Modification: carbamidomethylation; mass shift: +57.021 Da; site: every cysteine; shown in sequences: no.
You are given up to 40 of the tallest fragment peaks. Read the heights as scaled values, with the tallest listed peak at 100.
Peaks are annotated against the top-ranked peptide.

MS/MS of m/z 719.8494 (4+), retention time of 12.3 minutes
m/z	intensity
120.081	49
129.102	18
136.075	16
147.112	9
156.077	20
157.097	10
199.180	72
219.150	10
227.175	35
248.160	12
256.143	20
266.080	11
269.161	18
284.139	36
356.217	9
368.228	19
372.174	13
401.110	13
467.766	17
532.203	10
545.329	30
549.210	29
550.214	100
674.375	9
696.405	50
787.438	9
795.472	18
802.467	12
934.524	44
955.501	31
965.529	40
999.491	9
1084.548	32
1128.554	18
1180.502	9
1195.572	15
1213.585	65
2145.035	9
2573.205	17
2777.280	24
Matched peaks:
- 120.08: F immonium
- 129.10: a(2)
- 136.08: Y immonium
- 147.11: y(1)
- 157.10: b(2)
- 248.16: y(2)
- 545.33: y(5)
- 674.38: y(6)
- 802.47: y(7)
- 965.53: y(8)
- 999.49: y(17)++
- 2145.04: y(18)
- 2573.21: y(22)
- 2777.28: y(24)
Hits:
#1 VGFYGAHFGDLDEQEFVYKEPSITK	probable
Mods: none
Molecular formula: C134H190N30O41
Theoretical neutral mass: 2875.3705 Da
Precursor mass error: -0.7 ppm
Observed mass: 2875.368 Da

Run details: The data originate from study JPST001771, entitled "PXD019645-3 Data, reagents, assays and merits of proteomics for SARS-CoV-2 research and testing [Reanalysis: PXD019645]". enzyme=trypsin. Acquisition instrument: Orbitrap Fusion Lumos.